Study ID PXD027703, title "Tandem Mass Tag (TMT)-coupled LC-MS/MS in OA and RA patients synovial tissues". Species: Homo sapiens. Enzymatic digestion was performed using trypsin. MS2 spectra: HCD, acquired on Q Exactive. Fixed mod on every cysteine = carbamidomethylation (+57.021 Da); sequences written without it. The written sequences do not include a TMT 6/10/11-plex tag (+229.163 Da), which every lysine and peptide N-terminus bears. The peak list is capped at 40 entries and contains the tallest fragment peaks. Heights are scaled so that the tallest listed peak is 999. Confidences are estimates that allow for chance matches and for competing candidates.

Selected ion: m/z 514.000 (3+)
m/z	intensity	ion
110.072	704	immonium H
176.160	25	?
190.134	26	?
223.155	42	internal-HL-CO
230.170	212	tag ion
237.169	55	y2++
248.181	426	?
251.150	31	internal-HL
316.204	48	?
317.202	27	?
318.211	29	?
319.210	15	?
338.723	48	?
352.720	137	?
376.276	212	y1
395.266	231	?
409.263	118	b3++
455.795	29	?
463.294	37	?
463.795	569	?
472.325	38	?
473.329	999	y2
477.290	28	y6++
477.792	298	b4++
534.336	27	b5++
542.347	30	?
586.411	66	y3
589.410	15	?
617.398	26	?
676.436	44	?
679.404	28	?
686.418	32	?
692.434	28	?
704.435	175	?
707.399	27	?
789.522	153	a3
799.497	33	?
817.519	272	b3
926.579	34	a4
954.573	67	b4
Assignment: KETHLPK
Match confidence: very likely, 95%
Mods: only the fixed ones
Elemental formula: C62[13C]12H125N14[15N]3O17
Cleavages seen: 5 of 6
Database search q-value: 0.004
Observed mass: 1538.978 Da